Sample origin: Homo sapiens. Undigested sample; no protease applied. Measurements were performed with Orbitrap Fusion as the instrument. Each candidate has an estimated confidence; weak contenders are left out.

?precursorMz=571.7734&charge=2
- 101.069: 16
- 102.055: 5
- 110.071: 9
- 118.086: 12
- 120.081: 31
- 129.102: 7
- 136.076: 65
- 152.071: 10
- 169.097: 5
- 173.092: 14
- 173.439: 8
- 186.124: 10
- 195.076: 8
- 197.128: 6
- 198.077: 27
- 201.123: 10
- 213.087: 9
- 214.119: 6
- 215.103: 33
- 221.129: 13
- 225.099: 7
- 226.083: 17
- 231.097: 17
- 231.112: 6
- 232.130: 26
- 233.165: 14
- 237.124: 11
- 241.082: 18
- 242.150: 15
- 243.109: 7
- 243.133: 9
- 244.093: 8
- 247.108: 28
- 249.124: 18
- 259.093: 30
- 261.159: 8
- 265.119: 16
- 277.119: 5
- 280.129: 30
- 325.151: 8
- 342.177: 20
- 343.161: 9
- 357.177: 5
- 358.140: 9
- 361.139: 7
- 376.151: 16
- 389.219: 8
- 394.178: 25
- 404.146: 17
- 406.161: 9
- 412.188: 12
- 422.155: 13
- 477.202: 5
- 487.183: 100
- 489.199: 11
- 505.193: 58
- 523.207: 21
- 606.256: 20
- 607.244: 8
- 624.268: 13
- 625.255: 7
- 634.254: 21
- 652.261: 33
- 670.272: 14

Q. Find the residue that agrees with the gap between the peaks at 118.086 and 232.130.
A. The match is asparagine (N): gap 114.044, residue mass 114.043.

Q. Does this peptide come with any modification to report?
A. None.

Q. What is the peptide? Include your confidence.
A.
1. EEYTFIQNV: 0.99

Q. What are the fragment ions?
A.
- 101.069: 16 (unknown)
- 102.055: 5 (a1)
- 110.071: 9 (unknown)
- 118.086: 12 (y1)
- 120.081: 31 (immonium F)
- 129.102: 7 (unknown)
- 136.076: 65 (immonium Y)
- 152.071: 10 (unknown)
- 169.097: 5 (unknown)
- 173.092: 14 (unknown)
- 173.439: 8 (unknown)
- 186.124: 10 (unknown)
- 195.076: 8 (unknown)
- 197.128: 6 (unknown)
- 198.077: 27 (unknown)
- 201.123: 10 (unknown)
- 213.087: 9 (unknown)
- 214.119: 6 (y2-H2O)
- 215.103: 33 (y2-NH3)
- 221.129: 13 (unknown)
- 225.099: 7 (unknown)
- 226.083: 17 (unknown)
- 231.097: 17 (a2)
- 231.112: 6 (unknown)
- 232.130: 26 (y2)
- 233.165: 14 (unknown)
- 237.124: 11 (unknown)
- 241.082: 18 (b2-H2O)
- 242.150: 15 (unknown)
- 243.109: 7 (unknown)
- 243.133: 9 (unknown)
- 244.093: 8 (unknown)
- 247.108: 28 (unknown)
- 249.124: 18 (unknown)
- 259.093: 30 (b2)
- 261.159: 8 (unknown)
- 265.119: 16 (unknown)
- 277.119: 5 (unknown)
- 280.129: 30 (unknown)
- 325.151: 8 (unknown)
- 342.177: 20 (y3-H2O)
- 343.161: 9 (y3-NH3)
- 357.177: 5 (unknown)
- 358.140: 9 (unknown)
- 361.139: 7 (unknown)
- 376.151: 16 (unknown)
- 389.219: 8 (internal-FIQ)
- 394.178: 25 (internal-YTF-H2O)
- 404.146: 17 (b3-H2O)
- 406.161: 9 (unknown)
- 412.188: 12 (internal-YTF)
- 422.155: 13 (b3)
- 477.202: 5 (unknown)
- 487.183: 100 (unknown)
- 489.199: 11 (unknown)
- 505.193: 58 (b4-H2O)
- 523.207: 21 (b4)
- 606.256: 20 (unknown)
- 607.244: 8 (unknown)
- 624.268: 13 (unknown)
- 625.255: 7 (unknown)
- 634.254: 21 (unknown)
- 652.261: 33 (b5-H2O)
- 670.272: 14 (b5)